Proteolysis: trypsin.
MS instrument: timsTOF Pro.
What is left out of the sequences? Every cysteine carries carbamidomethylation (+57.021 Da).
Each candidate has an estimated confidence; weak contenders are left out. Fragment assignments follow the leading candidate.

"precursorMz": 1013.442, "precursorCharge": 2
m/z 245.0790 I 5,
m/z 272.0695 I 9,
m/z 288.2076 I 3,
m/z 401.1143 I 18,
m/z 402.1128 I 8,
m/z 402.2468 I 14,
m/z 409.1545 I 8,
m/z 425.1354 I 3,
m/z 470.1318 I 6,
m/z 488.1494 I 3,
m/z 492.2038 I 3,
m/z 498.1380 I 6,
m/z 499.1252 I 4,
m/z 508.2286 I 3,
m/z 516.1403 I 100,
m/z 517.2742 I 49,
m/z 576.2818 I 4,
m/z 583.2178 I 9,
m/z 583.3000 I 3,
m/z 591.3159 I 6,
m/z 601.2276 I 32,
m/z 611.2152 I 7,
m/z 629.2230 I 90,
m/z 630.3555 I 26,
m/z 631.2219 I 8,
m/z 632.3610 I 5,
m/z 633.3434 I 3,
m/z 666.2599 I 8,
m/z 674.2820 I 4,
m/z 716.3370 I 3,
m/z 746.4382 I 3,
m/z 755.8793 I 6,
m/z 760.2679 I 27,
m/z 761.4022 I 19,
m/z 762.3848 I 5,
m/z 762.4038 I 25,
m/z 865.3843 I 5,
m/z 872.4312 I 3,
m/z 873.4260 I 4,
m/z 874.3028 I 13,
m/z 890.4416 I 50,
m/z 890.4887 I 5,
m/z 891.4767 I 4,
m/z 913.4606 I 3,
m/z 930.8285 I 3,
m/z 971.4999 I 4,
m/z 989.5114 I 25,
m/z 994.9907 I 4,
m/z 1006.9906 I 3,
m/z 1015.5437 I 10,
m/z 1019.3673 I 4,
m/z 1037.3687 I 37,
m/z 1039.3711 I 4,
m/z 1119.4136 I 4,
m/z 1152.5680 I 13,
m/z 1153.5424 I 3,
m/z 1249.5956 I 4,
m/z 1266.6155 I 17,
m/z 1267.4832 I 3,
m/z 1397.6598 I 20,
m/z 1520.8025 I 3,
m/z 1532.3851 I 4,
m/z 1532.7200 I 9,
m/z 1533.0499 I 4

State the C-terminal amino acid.
R = arginine.

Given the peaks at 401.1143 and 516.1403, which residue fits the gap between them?
Difference 115.0260, in line with aspartate (D) (residue mass 115.0269).

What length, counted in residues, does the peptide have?
Peptide length = 16 residues.

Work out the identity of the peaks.
y2 288.2076 | y3 402.2468 | y4 517.2742 | y5 630.3555 | y6 761.4022 | y7 890.4416 | y8 989.5114 | y9 1152.5680 | y10 1266.6155 | y11 1397.6598 | y12(2+) 755.8793 | b2 272.0695 | b3 401.1143 | b4 516.1403 | b5 629.2230 | b6 760.2679 | b7 874.3028 | b8 1037.3687 | y7-H2O 872.4312 | y7-NH3 873.4260 | y8-H2O 971.4999 | y10-NH3 1249.5956 | b4-H2O 498.1380 | b5-H2O 611.2152 | b8-H2O 1019.3673 | b9-NH3 1119.4136 | a4 488.1494 | a5 601.2276 | int ED 245.0790 | int MNY 409.1545

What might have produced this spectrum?
(pyro)-QCEDIMNYVEMIDNLR (confidence 0.99)

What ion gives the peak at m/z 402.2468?
mz=402.2468; ion=y3; description=the last 3 residues (NLR), charge 1+

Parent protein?
Protein kinase domain-containing protein (EDS130_LOCUS2427, A0A813PGG2, Adineta ricciae), residues 750 to 765; it is shared, with other genes numbering 1.